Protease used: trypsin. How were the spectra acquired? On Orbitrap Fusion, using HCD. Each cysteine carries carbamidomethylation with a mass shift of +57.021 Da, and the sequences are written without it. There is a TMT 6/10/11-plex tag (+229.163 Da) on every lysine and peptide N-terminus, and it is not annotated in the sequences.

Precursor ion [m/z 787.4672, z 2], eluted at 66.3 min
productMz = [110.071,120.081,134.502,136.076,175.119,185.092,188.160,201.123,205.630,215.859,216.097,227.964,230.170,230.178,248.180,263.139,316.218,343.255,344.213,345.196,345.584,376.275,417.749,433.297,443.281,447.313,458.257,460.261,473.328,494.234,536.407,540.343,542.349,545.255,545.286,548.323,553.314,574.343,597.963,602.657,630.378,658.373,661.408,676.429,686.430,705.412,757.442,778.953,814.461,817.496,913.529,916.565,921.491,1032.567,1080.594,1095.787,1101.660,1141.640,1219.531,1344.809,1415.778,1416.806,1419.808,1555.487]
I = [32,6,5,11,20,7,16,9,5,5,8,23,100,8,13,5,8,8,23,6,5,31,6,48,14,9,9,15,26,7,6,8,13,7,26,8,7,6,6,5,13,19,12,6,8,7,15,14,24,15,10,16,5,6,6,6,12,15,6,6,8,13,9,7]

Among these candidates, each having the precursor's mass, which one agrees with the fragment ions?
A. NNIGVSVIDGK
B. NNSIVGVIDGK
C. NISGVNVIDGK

B (NNSIVGVIDGK).

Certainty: 99%
Marked peaks: 376.275 = y1, 433.297 = y2, 548.323 = y3, 661.408 = y4, 817.496 = y6, 916.565 = y7, 344.213 = b1, 458.257 = b2, 545.286 = b3, 658.373 = b4, 757.442 = b5, 814.461 = b6, 913.529 = b7, 1141.640 = b9, 316.218 = a1, 630.378 = a4, 778.953 = parent-17^2, 230.170 = intact tag